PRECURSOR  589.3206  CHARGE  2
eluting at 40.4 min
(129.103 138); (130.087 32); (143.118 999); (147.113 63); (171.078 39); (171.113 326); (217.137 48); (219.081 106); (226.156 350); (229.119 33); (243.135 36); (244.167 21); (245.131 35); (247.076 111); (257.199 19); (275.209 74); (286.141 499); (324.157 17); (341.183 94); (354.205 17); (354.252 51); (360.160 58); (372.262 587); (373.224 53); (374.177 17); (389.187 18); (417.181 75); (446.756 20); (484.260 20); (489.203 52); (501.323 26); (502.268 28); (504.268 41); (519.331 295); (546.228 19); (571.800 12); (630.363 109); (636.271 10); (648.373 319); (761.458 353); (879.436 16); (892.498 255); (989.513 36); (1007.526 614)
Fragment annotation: {"129.103": "y1-H2O", "130.087": "y1-NH3", "143.118": "a2", "147.113": "y1", "171.113": "b2", "217.137": "internal MI-CO", "219.081": "internal DM-CO", "226.156": "internal PK", "229.119": "internal ID", "243.135": "internal IE", "245.131": "internal MI", "247.076": "internal DM", "257.199": "y2-H2O", "275.209": "y2", "286.141": "b3", "354.252": "y3-H2O", "360.160": "internal IDM", "372.262": "y3", "373.224": "internal FPK", "374.177": "internal MIE", "389.187": "a4", "417.181": "b4", "446.756": "y7^2+", "489.203": "internal DMIE", "501.323": "y4-H2O", "502.268": "internal EFPK", "504.268": "y8^2+", "519.331": "y4", "630.363": "y5-H2O", "648.373": "y5", "761.458": "y6", "892.498": "y7", "989.513": "y8-H2O", "1007.526": "y8"}
Assignment: GIDMIEFPKK
Confidence: very high
PTMs: none; Molecular formula: C54H88N12O15S; Calculated monoisotopic mass: 1176.6213 Da; Intensity explained: 96%; Protein's organism: Homo sapiens; Measured neutral mass: 1176.627 Da

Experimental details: Sample organism: Homo sapiens. The protease used was trypsin. Fragment ions were generated by HCD.